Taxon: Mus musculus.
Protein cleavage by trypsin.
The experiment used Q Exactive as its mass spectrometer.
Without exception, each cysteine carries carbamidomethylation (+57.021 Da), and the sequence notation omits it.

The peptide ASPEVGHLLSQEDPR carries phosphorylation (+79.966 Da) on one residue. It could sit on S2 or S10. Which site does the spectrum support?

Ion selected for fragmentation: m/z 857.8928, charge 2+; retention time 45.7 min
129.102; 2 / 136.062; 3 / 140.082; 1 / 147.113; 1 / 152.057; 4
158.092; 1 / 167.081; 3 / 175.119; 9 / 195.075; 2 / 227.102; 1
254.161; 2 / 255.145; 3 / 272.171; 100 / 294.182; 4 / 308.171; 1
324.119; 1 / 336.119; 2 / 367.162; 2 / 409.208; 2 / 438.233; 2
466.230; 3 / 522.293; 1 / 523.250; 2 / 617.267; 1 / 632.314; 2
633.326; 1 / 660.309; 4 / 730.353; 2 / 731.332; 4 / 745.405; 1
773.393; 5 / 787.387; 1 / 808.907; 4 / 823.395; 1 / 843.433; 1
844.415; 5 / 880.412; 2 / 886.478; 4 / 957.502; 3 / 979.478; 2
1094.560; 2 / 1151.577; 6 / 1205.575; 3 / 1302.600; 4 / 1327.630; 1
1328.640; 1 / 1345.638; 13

The site of modification is S2; the peptide is AS(ph)PEVGHLLSQEDPR. Modification at S2 explains y6+ at 731.332, y7+ at 844.415 and y10+ at 1151.577; modification at S10 does not.

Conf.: 99%
Interpreted peaks:
  158.092 y1-NH3+
  175.119 y1+
  227.102 internal PE
  254.161 y2-H2O+
  255.145 y2-NH3+
  272.171 y2+
  308.171 internal GHL
  367.162 b4-H3PO4+
  466.230 b5-H3PO4+
  523.250 b6-H3PO4+
  660.309 b7-H3PO4+
  731.332 y6+
  773.393 b8-H3PO4+
  808.907 parent-H3PO4++
  844.415 y7+
  886.478 b9-H3PO4+
  957.502 y8+
  1094.560 y9+
  1151.577 y10+
  1345.638 b13-H3PO4+